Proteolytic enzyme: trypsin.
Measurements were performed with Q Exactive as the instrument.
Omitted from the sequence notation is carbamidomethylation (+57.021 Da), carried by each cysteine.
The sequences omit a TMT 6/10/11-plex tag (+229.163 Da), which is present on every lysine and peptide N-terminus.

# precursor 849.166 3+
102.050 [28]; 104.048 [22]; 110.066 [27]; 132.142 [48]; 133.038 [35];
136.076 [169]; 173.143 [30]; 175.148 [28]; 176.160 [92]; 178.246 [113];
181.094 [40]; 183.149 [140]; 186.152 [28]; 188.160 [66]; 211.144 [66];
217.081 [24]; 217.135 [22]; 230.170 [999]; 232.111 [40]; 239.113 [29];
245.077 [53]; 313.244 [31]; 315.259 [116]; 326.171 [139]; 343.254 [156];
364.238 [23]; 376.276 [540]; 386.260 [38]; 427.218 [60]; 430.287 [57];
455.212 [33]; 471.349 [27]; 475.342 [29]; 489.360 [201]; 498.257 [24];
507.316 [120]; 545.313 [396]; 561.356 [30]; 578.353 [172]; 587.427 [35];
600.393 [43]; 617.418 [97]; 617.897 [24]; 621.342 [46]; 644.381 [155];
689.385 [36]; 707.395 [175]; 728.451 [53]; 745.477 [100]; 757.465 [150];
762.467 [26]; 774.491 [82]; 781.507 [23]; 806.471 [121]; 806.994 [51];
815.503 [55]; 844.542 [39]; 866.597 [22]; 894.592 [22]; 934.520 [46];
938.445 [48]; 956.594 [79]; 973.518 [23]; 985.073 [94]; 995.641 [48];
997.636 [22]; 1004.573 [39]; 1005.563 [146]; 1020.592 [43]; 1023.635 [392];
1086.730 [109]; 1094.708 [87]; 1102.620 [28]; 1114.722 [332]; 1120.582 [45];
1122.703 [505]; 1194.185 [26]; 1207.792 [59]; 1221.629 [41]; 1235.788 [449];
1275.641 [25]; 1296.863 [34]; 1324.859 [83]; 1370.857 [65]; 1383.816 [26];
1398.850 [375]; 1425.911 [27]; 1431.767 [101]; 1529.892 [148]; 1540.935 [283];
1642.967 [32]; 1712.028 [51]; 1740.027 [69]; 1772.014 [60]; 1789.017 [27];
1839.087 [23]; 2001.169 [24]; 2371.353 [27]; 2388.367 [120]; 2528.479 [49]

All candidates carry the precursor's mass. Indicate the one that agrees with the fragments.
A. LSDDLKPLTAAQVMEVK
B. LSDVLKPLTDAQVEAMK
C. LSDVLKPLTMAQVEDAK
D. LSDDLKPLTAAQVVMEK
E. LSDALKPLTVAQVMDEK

Final answer: B, LSDVLKPLTDAQVEAMK.

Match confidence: near certain, 99%
Peak identities: 230.170 is whole tag; 376.276 is y1; 545.313 is b3; 1114.722 is b6; 1540.935 is b10; 707.395 is y4; 578.353 is y3; 343.254 is b1; 644.381 is b4; 757.465 is b5; 1005.563 is y7; 806.471 is y5; 507.316 is y2; 315.259 is a1; 1086.730 is a6; 1431.767 is y11; 1324.859 is b8; 1740.027 is b12; 1772.014 is y12-NH3; 427.218 is int PLTD; 430.287 is b2; 1712.028 is a12; 934.520 is y6; 1120.582 is y8; 1221.629 is y9; 689.385 is y4-H2O; 1296.863 is a8; 1425.911 is b9; 1789.017 is y12; 2001.169 is y14; 498.257 is int PLTDA; 1839.087 is b13